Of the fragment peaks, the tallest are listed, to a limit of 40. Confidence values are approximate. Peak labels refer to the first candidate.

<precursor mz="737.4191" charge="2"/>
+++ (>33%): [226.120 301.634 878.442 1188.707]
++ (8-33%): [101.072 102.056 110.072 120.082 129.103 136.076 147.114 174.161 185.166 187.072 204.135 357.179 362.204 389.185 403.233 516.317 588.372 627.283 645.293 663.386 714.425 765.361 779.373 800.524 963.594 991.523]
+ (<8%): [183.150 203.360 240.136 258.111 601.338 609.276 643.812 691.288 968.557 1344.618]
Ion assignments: 101.07 [imm(Q)]; 102.06 [a1]; 129.10 [y1-H2O]; 136.08 [imm(Y)]; 147.11 [y1]; 187.07 [b2]; 204.14 [y2]; 362.20 [y4]; 389.19 [PQY internal]; 588.37 [y6]; 601.34 [PQYLV internal]; 714.43 [PQYLVL internal]; 800.52 [y8]; 963.59 [y9]; 1188.71 [y11]
Ranking:
1. EGVPQYLVLLSAGK (99%)
Modifications: none; Monoisotopic mass: 1472.8239 Da; Explained intensity: 42%; Bonds covered: 8 of 13; Observed mass: 1472.824 Da; Order taken from the database: E1-G2, P4-Q5, L7-V8, S11-A12

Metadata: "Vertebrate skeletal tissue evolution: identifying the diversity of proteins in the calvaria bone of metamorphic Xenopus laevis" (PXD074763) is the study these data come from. Organism of origin: Xenopus laevis. Sample details: material: calvaria bone (frontoparietal); time: stage NF60 (metamorphic tadpole). Peptides were generated by digestion with trypsin. Recorded on Q Exactive HF-X. Processing: isotope clusters collapsed and converted to charge 1; other peaks left as measured.